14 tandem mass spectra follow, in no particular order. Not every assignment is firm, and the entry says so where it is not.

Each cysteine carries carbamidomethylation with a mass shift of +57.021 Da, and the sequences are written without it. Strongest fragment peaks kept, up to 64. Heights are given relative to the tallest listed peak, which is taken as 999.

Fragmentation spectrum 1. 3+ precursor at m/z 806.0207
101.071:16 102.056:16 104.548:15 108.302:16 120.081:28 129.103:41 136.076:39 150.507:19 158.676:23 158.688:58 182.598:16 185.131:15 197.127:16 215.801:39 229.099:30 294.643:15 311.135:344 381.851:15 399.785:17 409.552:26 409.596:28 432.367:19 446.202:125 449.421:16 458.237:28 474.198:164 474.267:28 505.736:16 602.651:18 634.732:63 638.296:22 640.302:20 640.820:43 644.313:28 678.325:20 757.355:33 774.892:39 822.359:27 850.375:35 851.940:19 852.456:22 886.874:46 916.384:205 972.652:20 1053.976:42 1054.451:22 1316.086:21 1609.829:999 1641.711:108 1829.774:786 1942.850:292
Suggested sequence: [Gln->pyro-Glu]-QAQYLGMSCDGPFKPDHYRY [0.90]
Species: Homo sapiens
Peak annotations:
m/z 101.07: immonium Q
m/z 120.08: immonium F
m/z 136.08: immonium Y
m/z 311.14: b3
m/z 446.20: a4
m/z 474.20: b4
m/z 638.30: y4
m/z 640.30: y10^2+
m/z 644.31: b6
m/z 850.38: y6
m/z 886.87: y14^2+
m/z 1641.71: y13
m/z 1829.77: y15
m/z 1942.85: y16

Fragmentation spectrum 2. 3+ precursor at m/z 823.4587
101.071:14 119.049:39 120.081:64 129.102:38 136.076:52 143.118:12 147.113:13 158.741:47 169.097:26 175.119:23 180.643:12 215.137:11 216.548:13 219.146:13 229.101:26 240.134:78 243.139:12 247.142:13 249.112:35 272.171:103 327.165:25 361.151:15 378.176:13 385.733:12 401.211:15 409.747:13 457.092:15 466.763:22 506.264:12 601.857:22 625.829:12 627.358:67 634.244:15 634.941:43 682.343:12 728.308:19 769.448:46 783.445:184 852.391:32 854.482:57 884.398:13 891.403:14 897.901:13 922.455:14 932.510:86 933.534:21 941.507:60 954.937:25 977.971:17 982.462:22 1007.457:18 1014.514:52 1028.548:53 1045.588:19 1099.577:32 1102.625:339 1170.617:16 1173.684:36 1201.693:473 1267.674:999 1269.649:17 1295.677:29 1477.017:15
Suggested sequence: RSEILLGYLGVPAASSAGVNGALPR [0.99]
Species: Homo sapiens
Peak annotations:
m/z 136.08: immonium Y
m/z 169.10: int. PA
m/z 175.12: y1
m/z 240.13: int. PAA
m/z 272.17: y2
m/z 327.17: int. PAAS
m/z 466.76: b8^2+
m/z 506.26: y11-NH3^2+
m/z 625.83: y14-NH3^2+
m/z 627.36: y6
m/z 769.45: b7
m/z 783.45: y8
m/z 854.48: y9
m/z 932.51: b8
m/z 941.51: y10
m/z 1028.55: y11
m/z 1099.58: y12
m/z 1102.63: b10
m/z 1170.62: y13
m/z 1201.69: b11
m/z 1267.67: y14

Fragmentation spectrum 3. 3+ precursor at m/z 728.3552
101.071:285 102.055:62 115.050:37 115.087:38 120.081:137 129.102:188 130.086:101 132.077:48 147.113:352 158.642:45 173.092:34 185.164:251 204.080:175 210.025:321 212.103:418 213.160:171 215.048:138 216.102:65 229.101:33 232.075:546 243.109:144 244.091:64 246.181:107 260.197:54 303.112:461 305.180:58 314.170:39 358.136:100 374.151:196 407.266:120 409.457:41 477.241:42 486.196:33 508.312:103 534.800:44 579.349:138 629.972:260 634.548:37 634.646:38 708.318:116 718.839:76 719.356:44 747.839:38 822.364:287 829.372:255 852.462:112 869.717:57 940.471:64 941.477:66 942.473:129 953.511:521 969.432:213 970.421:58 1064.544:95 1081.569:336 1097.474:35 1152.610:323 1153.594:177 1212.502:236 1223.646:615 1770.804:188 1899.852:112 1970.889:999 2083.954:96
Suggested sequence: VLAELYVSDREGSDATGDGTK [0.90]
Species: Homo sapiens
Peak annotations:
m/z 102.06: immonium E
m/z 129.10: y1-H2O
m/z 130.09: y1-NH3
m/z 147.11: y1
m/z 185.16: a2
m/z 213.16: b2
m/z 305.18: y3
m/z 314.17: int. LAE
m/z 508.31: b5-H2O
m/z 747.84: y15^2+
m/z 829.37: y16^2+
m/z 1770.80: y17
m/z 1899.85: y18
m/z 1970.89: y19
m/z 2083.95: y20

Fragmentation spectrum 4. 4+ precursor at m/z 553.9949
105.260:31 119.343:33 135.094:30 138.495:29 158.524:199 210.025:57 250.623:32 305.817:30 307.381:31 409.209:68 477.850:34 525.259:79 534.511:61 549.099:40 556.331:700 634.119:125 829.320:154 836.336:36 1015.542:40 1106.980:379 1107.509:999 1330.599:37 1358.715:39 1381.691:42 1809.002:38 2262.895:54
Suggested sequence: WGSVCSENWGLTEAMVACR [0.60]
Peak annotations:
m/z 1106.98: p^2+
m/z 1107.51: y10

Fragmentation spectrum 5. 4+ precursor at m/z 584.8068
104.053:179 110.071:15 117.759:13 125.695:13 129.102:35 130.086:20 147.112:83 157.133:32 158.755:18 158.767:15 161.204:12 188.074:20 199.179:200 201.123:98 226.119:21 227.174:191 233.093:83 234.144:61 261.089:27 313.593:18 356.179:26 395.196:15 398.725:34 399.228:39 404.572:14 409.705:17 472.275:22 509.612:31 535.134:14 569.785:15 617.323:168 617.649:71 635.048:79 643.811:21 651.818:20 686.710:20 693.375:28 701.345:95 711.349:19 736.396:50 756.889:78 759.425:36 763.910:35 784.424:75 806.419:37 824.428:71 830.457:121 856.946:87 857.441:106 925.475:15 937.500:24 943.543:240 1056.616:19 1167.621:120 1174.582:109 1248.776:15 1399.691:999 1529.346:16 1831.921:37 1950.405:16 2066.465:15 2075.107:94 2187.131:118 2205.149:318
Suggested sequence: MELLHSLLPQGPDRWESLSK [0.99]
Species: Homo sapiens
Peak annotations:
m/z 104.05: immonium M
m/z 110.07: immonium H
m/z 129.10: y1-H2O
m/z 130.09: y1-NH3
m/z 147.11: y1
m/z 199.18: int. LL-CO
m/z 201.12: int. SL
m/z 226.12: int. PQ
m/z 227.17: int. LL
m/z 233.09: a2
m/z 234.14: y2
m/z 261.09: b2
m/z 356.18: b6^2+
m/z 617.32: y16^3+
m/z 651.82: y11^2+
m/z 711.35: b6
m/z 756.89: y13^2+
m/z 806.42: b7-H2O
m/z 824.43: b7
m/z 856.95: y15^2+
m/z 857.44: y15^2+ isotope
m/z 925.48: y16^2+
m/z 937.50: b8
m/z 1174.58: y10
m/z 1399.69: y12
m/z 1831.92: y16-H2O
m/z 2187.13: y19-H2O
m/z 2205.15: y19

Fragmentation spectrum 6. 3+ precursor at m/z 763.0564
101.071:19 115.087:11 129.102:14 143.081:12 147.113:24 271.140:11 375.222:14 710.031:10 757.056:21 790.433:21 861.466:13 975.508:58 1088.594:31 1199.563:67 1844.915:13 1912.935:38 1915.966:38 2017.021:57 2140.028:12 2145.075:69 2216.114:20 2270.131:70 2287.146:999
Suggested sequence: AAQTAERLDQDINATKADVEK [0.99]
Species: Homo sapiens
Peak annotations:
m/z 101.07: immonium Q
m/z 115.09: a2
m/z 129.10: y1-H2O
m/z 143.08: b2
m/z 147.11: y1
m/z 271.14: b3
m/z 375.22: y3
m/z 757.06: p-H2O^3+
m/z 790.43: y7
m/z 861.47: y8
m/z 975.51: y9
m/z 1088.59: y10
m/z 1199.56: b11
m/z 1844.92: y16
m/z 1912.94: b18
m/z 1915.97: y17
m/z 2017.02: y18
m/z 2145.08: y19
m/z 2216.11: y20
m/z 2287.15: p

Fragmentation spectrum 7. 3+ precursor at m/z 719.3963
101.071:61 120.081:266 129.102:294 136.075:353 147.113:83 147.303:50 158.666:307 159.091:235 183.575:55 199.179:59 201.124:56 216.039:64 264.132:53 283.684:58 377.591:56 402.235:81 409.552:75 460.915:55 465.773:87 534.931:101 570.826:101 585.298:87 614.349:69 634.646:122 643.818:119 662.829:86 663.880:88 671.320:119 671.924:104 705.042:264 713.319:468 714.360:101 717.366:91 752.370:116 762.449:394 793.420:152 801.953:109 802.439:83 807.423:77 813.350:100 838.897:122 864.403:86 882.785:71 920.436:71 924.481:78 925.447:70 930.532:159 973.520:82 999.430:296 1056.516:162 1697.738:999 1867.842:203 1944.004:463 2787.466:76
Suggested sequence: unidentified

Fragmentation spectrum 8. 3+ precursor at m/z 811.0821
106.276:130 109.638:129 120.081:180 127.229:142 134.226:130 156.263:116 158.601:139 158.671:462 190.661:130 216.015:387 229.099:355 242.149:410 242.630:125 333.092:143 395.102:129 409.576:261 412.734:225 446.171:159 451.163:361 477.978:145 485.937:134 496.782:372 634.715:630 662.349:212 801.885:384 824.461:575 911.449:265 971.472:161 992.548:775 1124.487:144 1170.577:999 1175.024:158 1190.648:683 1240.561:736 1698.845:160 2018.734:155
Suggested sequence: SCHPTMTILQAPTPAPSTIPGPR via the M+1 peak [0.25] or QLQLVTYSSRSYQTNTADTVR [0.25]
Different peptides fit this precursor.
Peak annotations under the best match:
m/z 412.73: y8^2+
m/z 496.78: y10^2+
m/z 824.46: y8
m/z 992.55: y10
m/z 1190.65: y12

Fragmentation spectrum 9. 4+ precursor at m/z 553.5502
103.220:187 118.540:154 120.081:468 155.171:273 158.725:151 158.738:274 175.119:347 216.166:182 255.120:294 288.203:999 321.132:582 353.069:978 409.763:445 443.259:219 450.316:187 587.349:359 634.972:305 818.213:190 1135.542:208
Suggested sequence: HHYALYVHNCRLVFLLR [0.35]
Peak annotations:
m/z 120.08: immonium F
m/z 175.12: y1
m/z 255.12: b4^2+
m/z 288.20: y2
m/z 443.26: y10^3+
m/z 1135.54: b9

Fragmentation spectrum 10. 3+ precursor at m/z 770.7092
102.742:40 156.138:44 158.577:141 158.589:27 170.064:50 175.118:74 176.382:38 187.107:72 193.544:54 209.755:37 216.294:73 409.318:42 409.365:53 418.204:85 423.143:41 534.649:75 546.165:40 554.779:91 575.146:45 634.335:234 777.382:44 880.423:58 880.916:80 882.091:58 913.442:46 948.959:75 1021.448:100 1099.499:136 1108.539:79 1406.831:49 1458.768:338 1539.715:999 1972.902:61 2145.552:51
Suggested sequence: no peptide assigned

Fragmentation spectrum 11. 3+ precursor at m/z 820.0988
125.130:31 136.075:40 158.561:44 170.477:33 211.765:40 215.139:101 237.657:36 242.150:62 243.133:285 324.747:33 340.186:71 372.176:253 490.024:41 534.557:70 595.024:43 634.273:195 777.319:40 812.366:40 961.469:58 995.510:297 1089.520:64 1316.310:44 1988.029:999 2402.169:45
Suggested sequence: no peptide assigned

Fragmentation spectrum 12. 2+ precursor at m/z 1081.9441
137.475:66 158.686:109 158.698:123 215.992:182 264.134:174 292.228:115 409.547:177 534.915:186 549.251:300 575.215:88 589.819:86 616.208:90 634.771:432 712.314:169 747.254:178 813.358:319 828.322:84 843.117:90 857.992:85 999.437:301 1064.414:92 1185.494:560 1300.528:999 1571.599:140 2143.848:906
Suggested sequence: no peptide assigned

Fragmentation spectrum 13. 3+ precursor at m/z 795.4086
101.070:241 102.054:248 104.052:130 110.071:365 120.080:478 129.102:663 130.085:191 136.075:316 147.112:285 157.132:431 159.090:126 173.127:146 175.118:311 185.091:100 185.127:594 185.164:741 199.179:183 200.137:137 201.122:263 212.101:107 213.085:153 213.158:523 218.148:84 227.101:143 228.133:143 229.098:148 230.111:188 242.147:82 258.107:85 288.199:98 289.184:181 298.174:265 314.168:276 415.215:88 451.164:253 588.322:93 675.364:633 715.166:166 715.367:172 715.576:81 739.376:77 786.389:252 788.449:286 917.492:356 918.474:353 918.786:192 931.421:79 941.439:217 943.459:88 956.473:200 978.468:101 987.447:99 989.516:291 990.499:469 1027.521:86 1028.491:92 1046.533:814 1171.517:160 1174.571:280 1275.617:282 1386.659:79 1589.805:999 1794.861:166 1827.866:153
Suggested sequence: TTLLQTDAVLQMQMAIDQAHR [0.50]
Peak annotations:
m/z 101.07: immonium Q
m/z 104.05: immonium M
m/z 110.07: immonium H
m/z 175.12: y1
m/z 185.09: b2-H2O
m/z 298.17: b3-H2O
m/z 739.38: y6
m/z 978.47: y17^2+
m/z 1827.87: y16

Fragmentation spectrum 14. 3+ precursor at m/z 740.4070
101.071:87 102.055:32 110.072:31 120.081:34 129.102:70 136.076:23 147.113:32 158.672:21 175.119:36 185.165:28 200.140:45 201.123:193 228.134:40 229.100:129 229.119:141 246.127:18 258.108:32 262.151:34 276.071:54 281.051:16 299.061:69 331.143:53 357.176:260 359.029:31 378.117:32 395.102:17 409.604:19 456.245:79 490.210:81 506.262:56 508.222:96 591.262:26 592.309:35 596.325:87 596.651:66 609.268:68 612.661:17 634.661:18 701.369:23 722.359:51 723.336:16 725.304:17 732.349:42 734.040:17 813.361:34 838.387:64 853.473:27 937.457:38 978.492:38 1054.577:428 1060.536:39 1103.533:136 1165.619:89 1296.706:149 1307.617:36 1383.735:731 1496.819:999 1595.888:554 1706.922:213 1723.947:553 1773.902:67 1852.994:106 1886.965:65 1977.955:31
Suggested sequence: not identified

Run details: The sample is from Homo sapiens. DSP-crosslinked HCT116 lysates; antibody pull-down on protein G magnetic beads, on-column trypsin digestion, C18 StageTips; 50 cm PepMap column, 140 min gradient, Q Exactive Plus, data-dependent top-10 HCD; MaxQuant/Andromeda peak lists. Enzyme used for proteolysis: trypsin. Mass spectrometer used: Q Exactive Plus. Multiply charged fragments may be listed at their singly charged m/z, since the data were charge-deconvoluted.